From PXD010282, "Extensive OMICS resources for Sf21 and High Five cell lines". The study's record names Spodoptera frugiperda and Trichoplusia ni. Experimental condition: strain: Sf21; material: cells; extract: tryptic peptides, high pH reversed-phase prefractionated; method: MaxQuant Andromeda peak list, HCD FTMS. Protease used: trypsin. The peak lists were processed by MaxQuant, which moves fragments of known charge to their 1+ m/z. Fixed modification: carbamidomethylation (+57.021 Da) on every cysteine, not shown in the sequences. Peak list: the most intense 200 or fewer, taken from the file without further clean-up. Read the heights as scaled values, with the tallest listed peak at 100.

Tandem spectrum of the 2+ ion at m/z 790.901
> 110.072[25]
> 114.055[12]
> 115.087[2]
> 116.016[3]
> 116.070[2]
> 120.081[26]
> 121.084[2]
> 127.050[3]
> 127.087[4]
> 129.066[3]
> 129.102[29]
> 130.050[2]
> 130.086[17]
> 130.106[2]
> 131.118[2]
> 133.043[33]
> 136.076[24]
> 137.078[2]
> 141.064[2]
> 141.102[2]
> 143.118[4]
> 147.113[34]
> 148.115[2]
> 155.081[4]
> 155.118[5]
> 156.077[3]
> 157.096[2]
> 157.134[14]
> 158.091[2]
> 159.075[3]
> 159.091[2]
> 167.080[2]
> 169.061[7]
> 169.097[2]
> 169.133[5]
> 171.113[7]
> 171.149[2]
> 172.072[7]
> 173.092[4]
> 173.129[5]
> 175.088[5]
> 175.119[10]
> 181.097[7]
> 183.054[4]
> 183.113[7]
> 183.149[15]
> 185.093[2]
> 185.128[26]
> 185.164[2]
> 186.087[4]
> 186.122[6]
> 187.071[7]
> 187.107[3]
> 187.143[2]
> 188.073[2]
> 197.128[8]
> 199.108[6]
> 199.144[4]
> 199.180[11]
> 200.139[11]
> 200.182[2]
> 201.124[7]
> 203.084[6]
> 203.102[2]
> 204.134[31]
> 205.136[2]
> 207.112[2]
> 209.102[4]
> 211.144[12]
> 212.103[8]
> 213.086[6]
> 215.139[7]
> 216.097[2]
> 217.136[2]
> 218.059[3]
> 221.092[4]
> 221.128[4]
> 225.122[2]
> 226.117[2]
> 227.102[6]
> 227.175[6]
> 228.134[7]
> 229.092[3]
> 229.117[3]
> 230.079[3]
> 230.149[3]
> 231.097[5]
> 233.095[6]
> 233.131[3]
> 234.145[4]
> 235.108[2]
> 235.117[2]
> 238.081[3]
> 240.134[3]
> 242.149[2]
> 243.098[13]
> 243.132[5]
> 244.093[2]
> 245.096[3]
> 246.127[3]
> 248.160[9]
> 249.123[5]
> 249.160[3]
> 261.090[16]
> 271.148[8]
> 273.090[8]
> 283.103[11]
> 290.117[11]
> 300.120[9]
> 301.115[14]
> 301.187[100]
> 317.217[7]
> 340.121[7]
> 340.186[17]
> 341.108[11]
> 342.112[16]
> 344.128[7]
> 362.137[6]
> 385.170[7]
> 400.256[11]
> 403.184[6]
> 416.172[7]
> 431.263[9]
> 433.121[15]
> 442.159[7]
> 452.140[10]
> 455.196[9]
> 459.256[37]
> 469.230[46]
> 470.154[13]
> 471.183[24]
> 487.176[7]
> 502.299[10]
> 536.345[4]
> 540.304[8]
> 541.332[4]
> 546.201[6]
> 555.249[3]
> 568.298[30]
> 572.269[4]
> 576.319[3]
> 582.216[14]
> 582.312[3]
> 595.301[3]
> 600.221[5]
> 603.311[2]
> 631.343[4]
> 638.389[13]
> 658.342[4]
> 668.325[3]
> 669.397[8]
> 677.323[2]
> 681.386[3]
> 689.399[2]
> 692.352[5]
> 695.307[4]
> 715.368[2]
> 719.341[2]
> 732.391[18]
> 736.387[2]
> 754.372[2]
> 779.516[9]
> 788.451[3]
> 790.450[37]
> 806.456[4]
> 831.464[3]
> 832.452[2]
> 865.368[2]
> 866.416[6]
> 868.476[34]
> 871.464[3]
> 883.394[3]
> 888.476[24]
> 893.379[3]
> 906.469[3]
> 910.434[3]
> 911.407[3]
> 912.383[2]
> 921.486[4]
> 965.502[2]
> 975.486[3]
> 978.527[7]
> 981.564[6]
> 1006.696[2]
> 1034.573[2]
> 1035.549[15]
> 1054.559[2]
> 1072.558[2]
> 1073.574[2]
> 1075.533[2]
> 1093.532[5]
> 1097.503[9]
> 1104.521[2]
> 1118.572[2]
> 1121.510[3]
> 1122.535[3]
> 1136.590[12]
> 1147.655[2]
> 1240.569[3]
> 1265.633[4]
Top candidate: LAMETFGVTEANIGK
Certainty: 99%
PTMs: none
Matched intensity: 20%
Taxon: Spodoptera frugiperda
Observed mass: 1579.787 Da
Order not shown by the fragments: L1-A2
Peaks accounted for:
147.113 y(1)
204.134 y(2)
317.217 y(3)
431.263 y(4)
502.299 y(5)
631.343 y(6)
732.391 y(7)
831.464 y(8)
888.476 y(9)
1035.549 y(10)
1136.590 y(11)
1265.633 y(12)
185.128 b(2)
129.102 y(1)-H2O
130.086 y(1)-NH3
186.122 y(2)-H2O
187.107 y(2)-NH3
715.368 y(7)-NH3
871.464 y(9)-NH3
1118.572 y(11)-H2O
157.134 a(2)
120.081 Imm-F
121.084 Imm-F iso1
130.106 y(1)-H2O iso1
148.115 y(1) iso1
205.136 y(2) iso1